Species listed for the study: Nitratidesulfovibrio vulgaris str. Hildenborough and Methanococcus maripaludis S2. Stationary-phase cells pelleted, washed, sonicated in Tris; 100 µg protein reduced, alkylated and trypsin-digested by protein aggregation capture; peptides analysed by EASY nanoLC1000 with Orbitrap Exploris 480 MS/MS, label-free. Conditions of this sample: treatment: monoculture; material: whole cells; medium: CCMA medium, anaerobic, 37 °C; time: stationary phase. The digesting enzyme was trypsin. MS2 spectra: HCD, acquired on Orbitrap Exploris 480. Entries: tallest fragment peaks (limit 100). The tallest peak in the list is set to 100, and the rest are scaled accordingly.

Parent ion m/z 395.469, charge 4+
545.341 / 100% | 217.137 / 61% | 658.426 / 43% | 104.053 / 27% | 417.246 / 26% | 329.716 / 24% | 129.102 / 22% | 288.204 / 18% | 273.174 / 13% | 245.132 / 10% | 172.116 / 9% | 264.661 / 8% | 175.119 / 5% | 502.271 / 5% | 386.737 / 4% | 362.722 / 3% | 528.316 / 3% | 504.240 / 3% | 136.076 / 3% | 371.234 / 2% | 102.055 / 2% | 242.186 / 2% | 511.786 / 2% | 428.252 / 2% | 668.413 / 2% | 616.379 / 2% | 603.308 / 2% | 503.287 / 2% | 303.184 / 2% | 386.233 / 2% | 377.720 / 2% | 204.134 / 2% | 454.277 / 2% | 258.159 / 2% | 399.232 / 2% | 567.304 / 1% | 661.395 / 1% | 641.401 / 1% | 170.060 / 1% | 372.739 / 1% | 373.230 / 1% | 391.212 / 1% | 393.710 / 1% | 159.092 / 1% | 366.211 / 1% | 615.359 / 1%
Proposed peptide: KGELEDYKLNGKGK
ID confidence: probable
Runners-up: none found
Modified residues: none
Elemental formula: C69H115N19O23
Share of listed intensity explained: 10%
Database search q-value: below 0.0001
Observed mass: 1577.847 Da
Residues the ladder does not order: K1-L4, N10-K12, G13-K14
Interpreted peaks:
ion	m/z
immonium E	102.055
y1-H2O+	129.102
immonium Y	136.076
y2+	204.134
y8+++	303.184
y7++	372.739
prec-NH3++++	391.212
b4+	428.252
y8++	454.277
y5+	503.287
y9++	511.786
y10-H2O++	567.304
y6+	616.379